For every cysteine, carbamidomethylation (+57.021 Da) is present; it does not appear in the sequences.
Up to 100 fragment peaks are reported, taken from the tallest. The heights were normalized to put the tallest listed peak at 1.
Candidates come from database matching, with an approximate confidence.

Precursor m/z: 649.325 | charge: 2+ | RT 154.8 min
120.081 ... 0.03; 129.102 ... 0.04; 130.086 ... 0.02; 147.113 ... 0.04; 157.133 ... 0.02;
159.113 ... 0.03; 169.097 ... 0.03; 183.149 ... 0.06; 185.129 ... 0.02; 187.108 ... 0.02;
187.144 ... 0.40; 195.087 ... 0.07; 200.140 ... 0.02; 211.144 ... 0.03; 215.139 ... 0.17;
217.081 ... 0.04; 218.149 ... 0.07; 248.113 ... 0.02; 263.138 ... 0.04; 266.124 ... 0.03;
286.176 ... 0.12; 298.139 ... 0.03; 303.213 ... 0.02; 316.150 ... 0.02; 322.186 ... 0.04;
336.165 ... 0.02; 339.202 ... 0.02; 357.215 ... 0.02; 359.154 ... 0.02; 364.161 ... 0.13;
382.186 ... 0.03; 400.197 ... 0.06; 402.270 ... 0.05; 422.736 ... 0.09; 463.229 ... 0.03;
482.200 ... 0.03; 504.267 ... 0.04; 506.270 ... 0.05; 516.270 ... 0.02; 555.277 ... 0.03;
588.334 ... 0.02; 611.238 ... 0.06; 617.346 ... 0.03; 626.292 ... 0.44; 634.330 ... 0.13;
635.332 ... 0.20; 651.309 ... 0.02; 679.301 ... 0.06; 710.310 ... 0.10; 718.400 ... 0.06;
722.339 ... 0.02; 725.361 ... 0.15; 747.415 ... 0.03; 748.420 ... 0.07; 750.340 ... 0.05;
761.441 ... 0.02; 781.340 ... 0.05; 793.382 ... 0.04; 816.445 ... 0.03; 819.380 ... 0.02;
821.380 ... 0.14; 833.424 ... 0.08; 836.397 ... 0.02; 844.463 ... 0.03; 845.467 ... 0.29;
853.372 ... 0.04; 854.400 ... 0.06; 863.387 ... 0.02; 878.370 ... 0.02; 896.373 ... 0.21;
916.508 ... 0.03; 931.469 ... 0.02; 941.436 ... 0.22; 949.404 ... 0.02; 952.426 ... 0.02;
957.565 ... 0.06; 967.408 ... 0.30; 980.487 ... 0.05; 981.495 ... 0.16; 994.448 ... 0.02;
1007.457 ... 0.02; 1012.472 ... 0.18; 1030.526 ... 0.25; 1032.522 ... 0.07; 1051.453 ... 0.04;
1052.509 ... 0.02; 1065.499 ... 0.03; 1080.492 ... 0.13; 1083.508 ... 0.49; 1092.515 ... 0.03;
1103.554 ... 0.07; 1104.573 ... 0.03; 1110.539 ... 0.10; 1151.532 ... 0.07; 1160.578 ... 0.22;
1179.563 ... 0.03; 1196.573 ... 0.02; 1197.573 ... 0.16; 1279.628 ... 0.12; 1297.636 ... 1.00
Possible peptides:
1. HGATDEVADAIAK - 99%
PTMs: none
Elemental formula: C54H88N16O21
Theoretical neutral mass: 1296.6310 Da
Share of listed intensity explained: 33%
Backbone bonds with an ion: 12 of 12
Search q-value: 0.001
Peak assignments:
129.10 y1-H2O
130.09 y1-NH3
147.11 y1
195.09 b2
200.14 y2-H2O
218.15 y2
248.11 b3-H2O
266.12 b3
402.27 y4
482.20 b5
588.33 y6
611.24 b6
710.31 b7
781.34 b8
816.45 y8
878.37 b9-H2O
896.37 b9
931.47 y9
949.40 b10-H2O
967.41 b10
1032.52 y10
1080.49 b11
1103.55 y11
1151.53 b12
1160.58 y12
1297.64 prec

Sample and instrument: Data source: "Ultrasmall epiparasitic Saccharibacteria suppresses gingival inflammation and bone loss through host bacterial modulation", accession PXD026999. Sampled organism(s): Schaalia odontolytica. Experimental condition: material: cell wall; medium: brain heart infusion (BHI) broth; time: 24 h growth; extract: mutanolysin-released cell wall proteins. Proteins were cut into peptides with trypsin. Instrument = Orbitrap Fusion.